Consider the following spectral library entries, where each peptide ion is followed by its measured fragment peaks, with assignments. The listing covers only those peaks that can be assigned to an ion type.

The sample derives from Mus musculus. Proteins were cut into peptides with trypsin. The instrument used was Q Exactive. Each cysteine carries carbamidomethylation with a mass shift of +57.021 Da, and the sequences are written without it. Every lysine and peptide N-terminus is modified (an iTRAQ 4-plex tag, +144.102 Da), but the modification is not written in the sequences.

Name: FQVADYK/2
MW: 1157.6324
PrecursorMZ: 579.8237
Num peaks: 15
120.081 12 F immonium
136.076 11 Y immonium
145.108 42 whole tag
264.183 6 a1
291.215 56 y1
292.177 18 b1
420.236 23 b2
454.278 100 y2
519.303 13 b3
569.305 15 y3
640.342 24 y4
705.370 17 b5
739.411 18 y5
850.443 10 y6-17
867.469 9 y6
Match confidence: secure, 99%

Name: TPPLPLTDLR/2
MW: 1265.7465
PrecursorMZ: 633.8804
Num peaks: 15
145.109 40 whole tag
158.092 8 y1-17
175.119 39 y1
183.149 20 int. PL-28
211.144 13 int. PL
218.161 41 a1
246.157 24 b1
288.203 100 y2
308.196 18 int. PPL
427.218 9 int. PLTD
511.305 19 y9^2
714.415 55 y6
827.500 11 y7
924.552 44 y8
1021.604 89 y9
Match confidence: secure, 99%

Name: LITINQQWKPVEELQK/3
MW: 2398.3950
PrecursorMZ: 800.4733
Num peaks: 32
145.109 100 whole tag
159.092 14 W immonium
169.134 10 int. PV-28
187.144 11 int. IT-28
197.129 11 int. PV
215.139 10 int. IT
230.198 25 a1
243.109 14 int. NQ
258.194 63 b1
291.215 66 y1
326.171 11 int. PVE
371.168 9 int. NQQ
371.278 24 b2
401.264 13 y2-18
402.246 28 y2-17
419.274 25 y2
454.315 53 b3-18
455.214 16 int. PVEE
472.326 33 b3
532.358 30 y3
567.399 16 b4-18
568.301 7 int. PVEEL
585.410 10 b4
629.886 9 y8^2
661.402 17 y4
699.457 12 b5
707.428 7 b9^2
790.444 17 y5
827.513 10 b6
968.556 8 y7-18
986.565 72 y7
1258.764 8 y8
Match confidence: secure, 99%

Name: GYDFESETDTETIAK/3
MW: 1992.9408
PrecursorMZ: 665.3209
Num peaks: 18
102.055 16 E immonium
120.081 14 F immonium
145.108 30 whole tag
189.087 9 int. ES-28
199.071 12 int. ES-18
217.082 16 int. ES
291.215 100 y1
362.252 93 y2
365.194 9 b2
475.337 25 y3
480.221 65 b3
576.385 26 y4
627.289 30 b4
728.340 9 a5
756.332 44 b5
825.354 16 b6-18
843.363 15 b6
972.406 16 b7
Match confidence: secure, 99%